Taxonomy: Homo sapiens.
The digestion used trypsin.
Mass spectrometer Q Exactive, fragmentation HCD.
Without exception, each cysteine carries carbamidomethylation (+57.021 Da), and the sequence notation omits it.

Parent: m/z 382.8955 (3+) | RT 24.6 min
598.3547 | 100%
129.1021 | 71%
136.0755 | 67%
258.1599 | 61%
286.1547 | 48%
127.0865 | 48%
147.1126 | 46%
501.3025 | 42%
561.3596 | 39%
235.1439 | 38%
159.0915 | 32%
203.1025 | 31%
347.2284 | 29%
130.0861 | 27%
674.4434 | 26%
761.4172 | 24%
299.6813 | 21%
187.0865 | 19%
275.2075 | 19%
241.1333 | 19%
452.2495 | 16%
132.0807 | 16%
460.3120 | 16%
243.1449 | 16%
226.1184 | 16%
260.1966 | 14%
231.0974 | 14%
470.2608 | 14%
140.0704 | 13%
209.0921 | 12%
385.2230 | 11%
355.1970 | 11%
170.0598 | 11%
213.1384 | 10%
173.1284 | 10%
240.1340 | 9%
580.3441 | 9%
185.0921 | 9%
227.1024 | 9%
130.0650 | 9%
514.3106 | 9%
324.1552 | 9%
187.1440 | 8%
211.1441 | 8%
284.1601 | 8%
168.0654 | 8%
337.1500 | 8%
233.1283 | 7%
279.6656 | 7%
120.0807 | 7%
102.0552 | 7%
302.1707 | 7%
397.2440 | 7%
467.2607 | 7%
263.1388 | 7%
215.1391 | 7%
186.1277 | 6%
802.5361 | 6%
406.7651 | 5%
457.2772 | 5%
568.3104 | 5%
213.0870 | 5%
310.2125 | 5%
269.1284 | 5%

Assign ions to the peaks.
147.1126: y1
260.1966: y2
347.2284: y3
460.3120: y4
561.3596: y5
674.4434: y6
802.5361: y7
231.0974: b2
129.1021: y1-H2O
130.0861: y1-NH3
514.3106: y9-H2O++
213.0870: b2-H2O
568.3104: b5-H2O
203.1025: a2
284.1601: internal-TLS-H2O
302.1707: internal-TLS
457.2772: internal-NKIT
102.0552: immonium E

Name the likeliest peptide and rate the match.
1. TENKITLSIK - 0.99
Apparently also in the isolation window: VWVYPPEKK, charge 3, m/z 382.55; its peaks: y2 275.2075, b2 286.1547, b3 385.2230, y4 501.3025, y5 598.3547, y6 761.4172